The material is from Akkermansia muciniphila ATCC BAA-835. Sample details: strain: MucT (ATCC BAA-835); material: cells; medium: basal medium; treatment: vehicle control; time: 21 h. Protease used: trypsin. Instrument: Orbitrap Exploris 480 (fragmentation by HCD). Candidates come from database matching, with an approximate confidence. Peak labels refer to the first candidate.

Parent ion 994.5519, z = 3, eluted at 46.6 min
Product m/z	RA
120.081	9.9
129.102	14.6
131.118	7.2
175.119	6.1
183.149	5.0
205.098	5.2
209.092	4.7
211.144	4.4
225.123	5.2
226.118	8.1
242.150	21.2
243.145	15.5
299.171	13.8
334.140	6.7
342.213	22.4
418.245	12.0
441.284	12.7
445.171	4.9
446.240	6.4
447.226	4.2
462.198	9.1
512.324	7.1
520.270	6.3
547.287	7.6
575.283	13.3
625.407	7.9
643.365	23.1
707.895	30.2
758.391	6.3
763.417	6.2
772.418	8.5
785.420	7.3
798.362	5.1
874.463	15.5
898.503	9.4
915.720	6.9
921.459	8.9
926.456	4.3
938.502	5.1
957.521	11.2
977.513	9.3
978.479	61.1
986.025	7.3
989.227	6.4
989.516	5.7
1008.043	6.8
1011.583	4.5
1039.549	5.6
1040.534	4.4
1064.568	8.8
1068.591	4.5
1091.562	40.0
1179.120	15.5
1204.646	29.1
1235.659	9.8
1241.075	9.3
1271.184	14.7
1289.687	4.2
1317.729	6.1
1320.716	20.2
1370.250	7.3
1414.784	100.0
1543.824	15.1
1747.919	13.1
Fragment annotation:
129.102,y1-H2O
226.118,b2-NH3
243.145,b2
342.213,b3
441.284,b4
512.324,b5
520.270,y5
625.407,b6
798.362,y7
926.456,y8
957.521,y17 2+
1008.043,y18 2+
1039.549,y9
1179.120,y21 2+
1235.659,y22 2+
1271.184,y23 2+
1289.687,y11
1320.716,y24 2+
1370.250,y25 2+
Peptide call: NKVVAINDLTPIETIAHLLKYDSTQGK
Confidence in the match: high, 99%
Modified residues: none
Calculated monoisotopic mass: 2980.6233 Da
Bonds covered: 12 of 26
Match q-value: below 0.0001
Taxon: Akkermansia muciniphila
Another precursor seems to contribute: LQGFEPILLGYDHFLAR (2+, m/z 995.03): y1 175.119, b2 242.150, b3 299.171, b4 446.240, b5 575.283, y5 643.365, y6 758.391, b7 785.420, b8 898.503, y7 921.459, y8 978.479, b9 1011.583, y9 1091.562, y10 1204.646, y11 1317.729, y12 1414.784, y13 1543.824, y15 1747.919